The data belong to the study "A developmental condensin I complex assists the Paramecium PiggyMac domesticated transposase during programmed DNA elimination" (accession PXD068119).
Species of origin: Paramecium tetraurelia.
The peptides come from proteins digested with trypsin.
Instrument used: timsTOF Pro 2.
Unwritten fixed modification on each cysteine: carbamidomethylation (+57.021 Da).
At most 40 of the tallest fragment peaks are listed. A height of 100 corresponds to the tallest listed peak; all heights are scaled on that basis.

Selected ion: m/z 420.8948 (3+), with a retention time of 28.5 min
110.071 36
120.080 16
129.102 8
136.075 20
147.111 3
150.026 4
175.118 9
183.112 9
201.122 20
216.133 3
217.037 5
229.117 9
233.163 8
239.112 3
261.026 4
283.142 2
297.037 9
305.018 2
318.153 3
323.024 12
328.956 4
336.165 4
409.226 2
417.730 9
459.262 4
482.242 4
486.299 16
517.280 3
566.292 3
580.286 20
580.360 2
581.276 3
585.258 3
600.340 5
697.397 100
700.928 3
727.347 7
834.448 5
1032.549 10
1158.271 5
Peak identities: y1 at 175.118, y4 at 486.299, y5 at 600.340, y6 at 697.397, y7 at 834.448, y7²⁺ at 417.730, y9 at 1032.549, b2 at 229.117, a2 at 201.122, int TH at 239.112, int PTH-H2O at 318.153, int PTH at 336.165, Imm-H at 110.071
Best match: IDPTHPNPTLR [0.99]
Mods: none
Formula: C55H89N17O17
Calculated mass: 1259.6622 Da
Mass error: +0.3 ppm
Explained intensity: 57%
Cleavages seen: 6 of 10
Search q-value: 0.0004
Measured neutral mass: 1259.663 Da